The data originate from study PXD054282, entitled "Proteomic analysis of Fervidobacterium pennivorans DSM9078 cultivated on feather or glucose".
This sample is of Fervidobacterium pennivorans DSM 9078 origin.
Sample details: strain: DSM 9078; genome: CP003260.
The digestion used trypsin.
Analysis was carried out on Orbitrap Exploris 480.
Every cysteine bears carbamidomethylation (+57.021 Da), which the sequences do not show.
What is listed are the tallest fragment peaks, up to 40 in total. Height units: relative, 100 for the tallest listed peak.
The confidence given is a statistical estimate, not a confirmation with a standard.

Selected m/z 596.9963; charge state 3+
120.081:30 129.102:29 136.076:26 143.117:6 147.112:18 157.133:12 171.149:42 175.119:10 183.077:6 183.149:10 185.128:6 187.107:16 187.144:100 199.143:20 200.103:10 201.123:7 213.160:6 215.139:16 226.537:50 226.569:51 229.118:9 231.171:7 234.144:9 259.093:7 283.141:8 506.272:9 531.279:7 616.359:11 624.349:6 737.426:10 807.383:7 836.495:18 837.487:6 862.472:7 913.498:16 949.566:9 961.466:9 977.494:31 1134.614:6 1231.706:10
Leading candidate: VVEETPNAIVIFKDSK 90%
Mods: none | Precursor mass error: +0.1 ppm | Share of listed intensity explained: 32% | Cleavages seen: 7 of 15 | Source protein: Iron only hydrogenase large subunit (Ferpe_0857, H9UBS8) | Protein positions: 429-444 | Stretches of unproven order: E3-T5, P6-A8, I11-D14
What each peak is:
120.081 30 immonium F
129.102 29 y_1-H2O
136.076 26 unassigned
143.117 6 unassigned
147.112 18 y_1
157.133 12 unassigned
171.149 42 a_2
175.119 10 unassigned
183.077 6 unassigned
183.149 10 unassigned
185.128 6 unassigned
187.107 16 unassigned
187.144 100 unassigned
199.143 20 b_2
200.103 10 unassigned
201.123 7 unassigned
213.160 6 unassigned
215.139 16 unassigned
226.537 50 unassigned
226.569 51 unassigned
229.118 9 unassigned
231.171 7 unassigned
234.144 9 y_2
259.093 7 unassigned
283.141 8 PNA internal
506.272 9 unassigned
531.279 7 unassigned
616.359 11 y_11²⁺
624.349 6 unassigned
737.426 10 y_6
807.383 7 unassigned
836.495 18 y_7
837.487 6 unassigned
862.472 7 unassigned
913.498 16 unassigned
949.566 9 y_8
961.466 9 unassigned
977.494 31 unassigned
1134.614 6 unassigned
1231.706 10 y_11